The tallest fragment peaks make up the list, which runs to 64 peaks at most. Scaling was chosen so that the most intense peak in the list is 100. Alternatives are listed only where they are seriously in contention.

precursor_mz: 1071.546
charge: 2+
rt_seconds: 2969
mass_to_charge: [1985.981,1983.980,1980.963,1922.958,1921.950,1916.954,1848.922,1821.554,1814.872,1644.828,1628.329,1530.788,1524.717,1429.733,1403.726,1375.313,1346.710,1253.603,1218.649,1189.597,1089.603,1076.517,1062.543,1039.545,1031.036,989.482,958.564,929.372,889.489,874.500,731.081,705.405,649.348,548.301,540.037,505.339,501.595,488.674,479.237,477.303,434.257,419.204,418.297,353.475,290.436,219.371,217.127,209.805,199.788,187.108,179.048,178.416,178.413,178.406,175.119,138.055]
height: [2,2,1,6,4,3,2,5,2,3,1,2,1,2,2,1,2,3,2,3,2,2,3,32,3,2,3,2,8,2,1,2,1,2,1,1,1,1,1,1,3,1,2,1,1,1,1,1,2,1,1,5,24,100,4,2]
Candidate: [TMTpro]-ENTM[Oxidation]QESLPSGIVNFR (prob. 90%)
Modified residues: a TMTpro tag on the N-terminus and oxidation on M4 | Chemical formula: C85[13C]7H149N23[15N]2O31S | Theoretical neutral mass: 2141.0748 Da | Cleavages seen: 9 of 15 | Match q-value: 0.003 | Measured neutral mass: 2141.077 Da
Labelled peaks: 175.119 = y1, 419.204 = y3-NH3, 434.257 = b1, 548.301 = b2, 649.348 = b3, 705.405 = y6, 889.489 = y8, 989.482 = b6-CH4SO, 1039.545 = p-CH4SO++, 1062.543 = p-H2O++, 1076.517 = b7-CH4SO, 1089.603 = y10, 1189.597 = b8-CH4SO, 1218.649 = y11, 1253.603 = b8, 1346.710 = y12, 1530.788 = y14-CH4SO, 1644.828 = y15-CH4SO

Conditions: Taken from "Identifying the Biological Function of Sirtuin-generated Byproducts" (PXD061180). Species of origin: Homo sapiens. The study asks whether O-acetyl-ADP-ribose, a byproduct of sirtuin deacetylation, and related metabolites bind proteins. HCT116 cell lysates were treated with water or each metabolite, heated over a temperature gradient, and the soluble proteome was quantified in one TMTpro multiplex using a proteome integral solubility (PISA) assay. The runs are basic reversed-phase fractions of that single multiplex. Conditions of this sample: strain: HCT116; material: cell lysate; extract: soluble fraction after 48-58 °C heat gradient; multiplexed treatments: water control, O-acetyl-ADP-ribose, ADP-ribose, nicotinamide, NAD, AMP (1 mM each). Protease for the digest: trypsin. Measured on Orbitrap Fusion Lumos (HCD).